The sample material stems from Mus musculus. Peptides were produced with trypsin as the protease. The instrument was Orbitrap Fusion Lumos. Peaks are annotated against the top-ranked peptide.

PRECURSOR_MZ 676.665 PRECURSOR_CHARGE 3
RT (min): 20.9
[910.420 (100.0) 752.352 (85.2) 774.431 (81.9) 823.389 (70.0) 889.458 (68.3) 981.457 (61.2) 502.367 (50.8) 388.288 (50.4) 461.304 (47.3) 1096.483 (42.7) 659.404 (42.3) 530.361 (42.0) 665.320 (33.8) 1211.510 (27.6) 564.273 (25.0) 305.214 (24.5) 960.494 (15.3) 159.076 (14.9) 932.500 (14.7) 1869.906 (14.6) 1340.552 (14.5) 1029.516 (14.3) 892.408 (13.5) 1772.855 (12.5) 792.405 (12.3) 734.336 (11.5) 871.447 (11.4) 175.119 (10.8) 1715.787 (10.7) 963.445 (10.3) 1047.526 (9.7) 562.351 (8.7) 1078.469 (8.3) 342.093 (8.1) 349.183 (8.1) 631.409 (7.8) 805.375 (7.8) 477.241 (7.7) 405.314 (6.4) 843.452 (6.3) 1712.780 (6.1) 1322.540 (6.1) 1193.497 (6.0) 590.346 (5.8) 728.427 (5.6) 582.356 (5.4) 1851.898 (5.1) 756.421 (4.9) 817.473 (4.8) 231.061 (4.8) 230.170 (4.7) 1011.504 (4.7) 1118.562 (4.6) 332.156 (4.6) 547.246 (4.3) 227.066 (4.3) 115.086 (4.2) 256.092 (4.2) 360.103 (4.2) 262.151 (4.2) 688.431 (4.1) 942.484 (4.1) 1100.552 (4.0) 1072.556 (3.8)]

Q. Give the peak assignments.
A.
mz,ion
159.076,b2
175.119,y1
231.061,int(DD)
262.151,y2
305.214,tag ion
332.156,y3-NH3
342.093,int(EDD-H2O)
349.183,y3
360.103,int(EDD)
477.241,y4
502.367,int(PK[TMTpro]-CO)
530.361,int(PK[TMTpro])
547.246,y5-NH3
562.351,int(K[TMTpro]E)
564.273,y5
659.404,int(PK[TMTpro]E)
665.320,y6
688.431,b4
734.336,y7-H2O
752.352,y7
774.431,int(PK[TMTpro]ED)
792.405,int(K[TMTpro]EDD)
805.375,y8-H2O
817.473,b5
823.389,y8
889.458,int(PK[TMTpro]EDD)
892.408,y9-H2O
910.420,y9
932.500,b6
960.494,int(PK[TMTpro]EDDA)
963.445,y10-H2O
981.457,y10
1029.516,b7-H2O
1047.526,b7
1078.469,y11-H2O
1096.483,y11
1100.552,b8-H2O
1118.562,b8
1193.497,y12-H2O
1211.510,y12
1322.540,y13-H2O
1340.552,y13
1772.855,y14
1851.898,y15-H2O
1869.906,y15

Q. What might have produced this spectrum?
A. SAPK[TMTpro]EDDASASTSQSSR
Estimated probability: 0.99

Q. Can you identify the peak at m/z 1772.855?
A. The ion at m/z 1772.855 is y14, corresponding to the last 14 residues (KEDDASASTSQSSR), charge 1+.

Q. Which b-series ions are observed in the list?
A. b2, b4, b5, b6, b7 and b8.